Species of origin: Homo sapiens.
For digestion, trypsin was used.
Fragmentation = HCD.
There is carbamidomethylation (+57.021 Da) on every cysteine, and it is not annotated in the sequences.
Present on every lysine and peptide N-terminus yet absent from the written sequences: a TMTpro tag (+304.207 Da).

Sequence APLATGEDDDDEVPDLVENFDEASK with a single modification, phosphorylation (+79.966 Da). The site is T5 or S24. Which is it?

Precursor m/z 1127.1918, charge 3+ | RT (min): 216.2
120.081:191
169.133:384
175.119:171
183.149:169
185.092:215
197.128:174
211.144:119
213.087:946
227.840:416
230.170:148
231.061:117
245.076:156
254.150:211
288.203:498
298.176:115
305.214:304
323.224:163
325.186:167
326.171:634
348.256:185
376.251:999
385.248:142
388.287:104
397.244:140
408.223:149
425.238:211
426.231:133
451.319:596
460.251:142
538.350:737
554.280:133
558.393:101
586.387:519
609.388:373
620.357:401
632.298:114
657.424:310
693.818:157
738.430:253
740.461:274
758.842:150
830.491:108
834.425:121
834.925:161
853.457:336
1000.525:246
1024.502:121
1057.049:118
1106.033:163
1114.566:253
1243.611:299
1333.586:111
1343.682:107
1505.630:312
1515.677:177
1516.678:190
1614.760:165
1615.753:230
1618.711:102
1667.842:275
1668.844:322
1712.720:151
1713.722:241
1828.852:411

Evidence: y2 at 538.350, y3 at 609.388 and y5 at 853.457. Fits T5. Does not fit S24. APLAT[Phospho]GEDDDDEVPDLVENFDEASK, with T5 as the site.

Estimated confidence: 99%
Fragment matches: 120.081 imm(F); 169.133 int(VP-CO); 183.149 int(PL-CO); 185.092 int(PD-CO); 197.128 int(VP); 211.144 int(PL); 213.087 int(PD); 231.061 int(DD); 245.076 int(ED); 305.214 tag ion; 326.171 int(EVP); 348.256 a1; 376.251 b1; 425.238 int(VPDL); 451.319 y1; 538.350 y2; 554.280 int(PDLVE); 558.393 a3; 586.387 b3; 609.388 y3; 657.424 b4; 738.430 y4; 740.461 b5-H3PO4; 834.425 y12^2; 834.925 y12^2 isotope; 853.457 y5; 1000.525 y6; 1024.502 b7; 1114.566 y7; 1243.611 y8; 1515.677 b12-H3PO4; 1516.678 b12-H3PO4 isotope; 1667.842 y12; 1668.844 y12 isotope; 1712.720 b13; 1713.722 b13 isotope